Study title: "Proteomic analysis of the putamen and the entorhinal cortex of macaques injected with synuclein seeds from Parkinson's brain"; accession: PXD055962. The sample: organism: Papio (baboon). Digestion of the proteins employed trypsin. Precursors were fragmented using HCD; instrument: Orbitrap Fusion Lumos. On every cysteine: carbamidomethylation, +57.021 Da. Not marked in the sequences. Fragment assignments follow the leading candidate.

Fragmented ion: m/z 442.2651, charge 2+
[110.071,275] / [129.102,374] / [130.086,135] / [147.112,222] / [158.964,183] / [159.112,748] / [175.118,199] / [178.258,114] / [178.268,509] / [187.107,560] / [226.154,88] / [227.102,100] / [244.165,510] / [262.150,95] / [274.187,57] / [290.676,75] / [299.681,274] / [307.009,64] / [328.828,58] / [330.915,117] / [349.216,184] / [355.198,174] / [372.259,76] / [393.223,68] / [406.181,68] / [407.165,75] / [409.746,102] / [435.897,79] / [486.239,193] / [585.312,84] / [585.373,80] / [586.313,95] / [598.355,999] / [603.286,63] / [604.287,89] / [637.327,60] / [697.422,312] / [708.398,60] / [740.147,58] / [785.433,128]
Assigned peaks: y1 +K = 147.112; y2 +P = 244.165; y3 +K = 372.259; y5 +PE = 598.355; y5++ = 299.681; y6 +V = 697.422; y6++ = 349.216; b2 +SV = 187.107; y1-H2O = 129.102; y1-NH3 = 130.086; y2-H2O = 226.154; y5-H2O++ = 290.676; a2 = 159.112; internal PE = 227.102; internal PEK = 355.198
Best candidate: SVVPEKPK
Estimated probability: 99%
Modifications: none; Formula: C40H70N10O12; Monoisotopic mass: 882.5175 Da; Explained intensity: 62%; Backbone bonds with an ion: 5 of 7; Neutral mass: 882.516 Da